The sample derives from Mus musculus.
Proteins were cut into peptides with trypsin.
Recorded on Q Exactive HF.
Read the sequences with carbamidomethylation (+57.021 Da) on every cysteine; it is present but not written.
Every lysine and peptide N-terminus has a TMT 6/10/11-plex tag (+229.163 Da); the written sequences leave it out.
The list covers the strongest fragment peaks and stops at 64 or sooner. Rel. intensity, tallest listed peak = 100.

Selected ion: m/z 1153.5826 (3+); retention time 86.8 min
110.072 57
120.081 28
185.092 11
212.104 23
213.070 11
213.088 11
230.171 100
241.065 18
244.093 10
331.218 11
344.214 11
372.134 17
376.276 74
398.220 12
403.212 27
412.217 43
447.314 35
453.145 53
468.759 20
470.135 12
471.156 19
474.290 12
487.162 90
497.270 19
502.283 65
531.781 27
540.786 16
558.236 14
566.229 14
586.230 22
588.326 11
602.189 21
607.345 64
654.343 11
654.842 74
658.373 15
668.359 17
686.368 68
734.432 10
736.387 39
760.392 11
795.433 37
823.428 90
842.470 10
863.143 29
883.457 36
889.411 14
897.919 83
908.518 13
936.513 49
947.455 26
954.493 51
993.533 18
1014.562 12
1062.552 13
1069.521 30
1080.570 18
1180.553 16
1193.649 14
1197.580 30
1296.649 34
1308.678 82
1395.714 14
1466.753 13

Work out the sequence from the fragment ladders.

Neutral mass 3457.726 Da (precursor m/z 1153.5826, 3+).

y series, reading in from the C-terminus, initial value water plus a proton (19.018):
y1 376.276: +357.258 = K(+229.16)
y2 447.314: +71.038 = A
y3 607.345: +160.031 = C(+57.02)
y4 736.387: +129.042 = E
y5 883.457: +147.070 = F
y6 954.493: +71.036 = A
y7 1069.521: +115.028 = D
y8 1197.580: +128.059 = Q
y9 1296.649: +99.069 = V
y10 1395.714: +99.065 = V
y11 1466.753: +71.039 = A
Whole peptide (MH+) minus the last y ion: 1991.98 = a gap that this step does not resolve

b series, read from the N-terminus, beginning at a proton (1.007):
b1 331.218: +330.211 = T with the terminal +229.16
b3 502.283: +171.065 = a mass that would fit G + N
b5 686.368: +184.085 = a mass that would fit P + S
b6 823.428: +137.060 = H
b7 936.513: +113.085 = L/I
b8 993.533: +57.020 = G
b9 1080.570: +87.037 = S
b10 1193.649: +113.079 = L/I
b11 1308.678: +115.029 = D

Given the precursor mass, the b ion at 1308.678 and the y ion at 1466.753 break bonds that are 684.31 apart: a gap that this step does not resolve

Reading, N- to C-terminus: T[171.065][184.085]HLGSLD[684.31]AVVQDAFECAK (unresolved stretches are given as masses). L = Leu or Ile.

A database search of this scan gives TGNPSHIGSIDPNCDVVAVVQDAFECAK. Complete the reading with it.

GN accounts for the 171.065 gap (calc. 171.064).
PS accounts for the 184.085 gap (calc. 184.085).
PNC[Carbamidomethyl]DVV accounts for the 684.31 gap (calc. 684.290).
The whole peptide comes to 3457.701 Da, against 3457.726 measured.

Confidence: 99%
Labelled peaks: 110.07 Imm-H, 120.08 Imm-F, 185.09 PS internal, 212.10 NP internal, 213.09 DP internal, 230.17 tag ion, 244.09 QD internal, 331.22 b1, 372.13 PNC internal, 376.28 y1, 403.21 b6-H2O(2+), 412.22 b6(2+), 447.31 y2, 468.76 b7(2+), 474.29 a3, 487.16 DPNC internal, 497.27 b8(2+), 502.28 b3, 531.78 b9-H2O(2+), 540.79 b9(2+), 586.23 PNCDV internal, 588.33 b10-H2O(2+), 607.35 y3, 654.84 b11(2+), 658.37 a5, 668.36 b5-H2O, 686.37 b5, 736.39 y4, 760.39 b13(2+), 795.43 a6, 823.43 b6, 883.46 y5, 889.41 b15-NH3(2+), 897.92 b15(2+), 908.52 a7, 936.51 b7, 947.46 b16(2+), 954.49 y6, 993.53 b8, 1062.55 b9-H2O, 1069.52 y7, 1080.57 b9, 1180.55 y8-NH3, 1193.65 b10, 1197.58 y8, 1296.65 y9, 1308.68 b11, 1395.71 y10, 1466.75 y11